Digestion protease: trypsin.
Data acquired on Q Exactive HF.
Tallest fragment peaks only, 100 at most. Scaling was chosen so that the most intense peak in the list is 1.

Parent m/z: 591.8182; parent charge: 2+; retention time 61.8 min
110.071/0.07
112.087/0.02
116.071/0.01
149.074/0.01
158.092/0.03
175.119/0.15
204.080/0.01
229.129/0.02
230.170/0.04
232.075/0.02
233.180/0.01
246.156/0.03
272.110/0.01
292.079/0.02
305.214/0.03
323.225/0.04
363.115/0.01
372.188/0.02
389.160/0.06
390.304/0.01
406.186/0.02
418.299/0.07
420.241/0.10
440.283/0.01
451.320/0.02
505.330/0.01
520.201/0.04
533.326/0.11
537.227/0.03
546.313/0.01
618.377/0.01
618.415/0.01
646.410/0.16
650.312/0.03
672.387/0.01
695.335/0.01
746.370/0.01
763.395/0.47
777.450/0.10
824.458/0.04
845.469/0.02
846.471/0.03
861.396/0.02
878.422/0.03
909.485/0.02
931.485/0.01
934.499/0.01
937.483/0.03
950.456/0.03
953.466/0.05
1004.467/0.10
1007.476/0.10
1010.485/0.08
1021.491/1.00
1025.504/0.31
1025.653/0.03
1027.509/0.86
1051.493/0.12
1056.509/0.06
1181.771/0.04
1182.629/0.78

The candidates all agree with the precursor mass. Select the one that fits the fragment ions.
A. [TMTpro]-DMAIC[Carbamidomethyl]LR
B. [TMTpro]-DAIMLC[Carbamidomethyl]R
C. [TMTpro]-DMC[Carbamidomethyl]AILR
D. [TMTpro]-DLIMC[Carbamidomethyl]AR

Candidate D. b and y ions matched in the spectrum: 3 for A, 3 for B, 3 for C and 11 for D.

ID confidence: confident, 99%
Fragment ions: 1182.63: p, 763.40: y6, 646.41: b3, 175.12: y1, 533.33: b2, 420.24: b1, 777.45: b4, 389.16: y3-NH3, 520.20: y4-NH3, 246.16: y2, 158.09: y1-NH3, 937.48: b5, 650.31: y5, 537.23: y4, 305.21: intact tag, 229.13: y2-NH3, 406.19: y3, 112.09: immonium R-NH3, 909.49: a5, 618.42: a3, 363.12: int(MC[Carbamidomethyl]A), 505.33: a2, 746.37: y6-NH3